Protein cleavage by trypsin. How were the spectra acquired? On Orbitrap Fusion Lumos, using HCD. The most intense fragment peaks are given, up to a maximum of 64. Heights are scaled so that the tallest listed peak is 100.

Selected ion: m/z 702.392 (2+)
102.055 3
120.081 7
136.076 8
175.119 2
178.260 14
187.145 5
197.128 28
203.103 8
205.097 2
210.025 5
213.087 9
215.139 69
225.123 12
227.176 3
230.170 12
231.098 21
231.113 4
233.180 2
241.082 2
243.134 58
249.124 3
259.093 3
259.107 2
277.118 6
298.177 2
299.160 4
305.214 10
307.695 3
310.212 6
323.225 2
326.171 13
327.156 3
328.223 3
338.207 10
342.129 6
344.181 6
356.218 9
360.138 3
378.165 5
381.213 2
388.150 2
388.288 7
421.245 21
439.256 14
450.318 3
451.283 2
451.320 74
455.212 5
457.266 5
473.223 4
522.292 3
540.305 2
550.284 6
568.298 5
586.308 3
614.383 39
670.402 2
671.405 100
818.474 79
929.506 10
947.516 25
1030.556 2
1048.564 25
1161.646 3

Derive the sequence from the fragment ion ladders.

Taking the precursor at m/z 702.392 with its charge of 2+, we get a neutral mass of 1402.769 Da.

For the y series, read from the C-terminus and start from water plus a proton (19.018):
y1 451.320: +432.302 = K(+304.21)
y2 614.383: +163.063 = Y
y3 671.405: +57.022 = G
y4 818.474: +147.069 = F
y5 947.516: +129.042 = E
y6 1048.564: +101.048 = T
y7 1161.646: +113.082 = L/I
Remainder from the last y ion to MH+: 242.13 = a gap, perhaps E + L/I

In the b series, reading runs from the N-terminus and begins at a proton (1.007):
b2 243.134: +242.127 = a gap, perhaps E + L/I
b3 356.218: +113.084 = L/I
b4 457.266: +101.048 = T
b5 586.308: +129.042 = E

So far the sequence reads [gap 242.127]LTEFGYK(+304.21), with masses in place of the unread parts. Leu and Ile weigh the same, so both are written L.

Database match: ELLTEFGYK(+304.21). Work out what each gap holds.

242.127 = EL (calculated 242.127)
Its calculated mass is 1402.767 Da, and the precursor gives 1402.769.

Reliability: almost certain
Fragment ions: 671.405: y3; 818.474: y4; 451.320: y1; 215.139: a2; 243.134: b2; 614.383: y2; 947.516: y5; 1048.564: y6; 231.098: internal-TE; 439.256: b4-H2O; 326.171: internal-LTE-H2O; 225.123: b2-H2O; 305.214: intact tag; 338.207: b3-H2O; 929.506: y5-H2O; 356.218: b3; 213.087: internal-TE-H2O; 203.103: internal-TE-CO; 136.076: immonium Y; 120.081: immonium F; 344.181: internal-LTE; 277.118: internal-EF; 568.298: b5-H2O; 457.266: b4; 378.165: internal-TEF; 102.055: a1; 1161.646: y7; 249.124: internal-EF-CO; 328.223: a3; 227.176: internal-LL; 586.308: b5; 1030.556: y6-H2O; 205.097: internal-FG; 259.107: internal-EF-H2O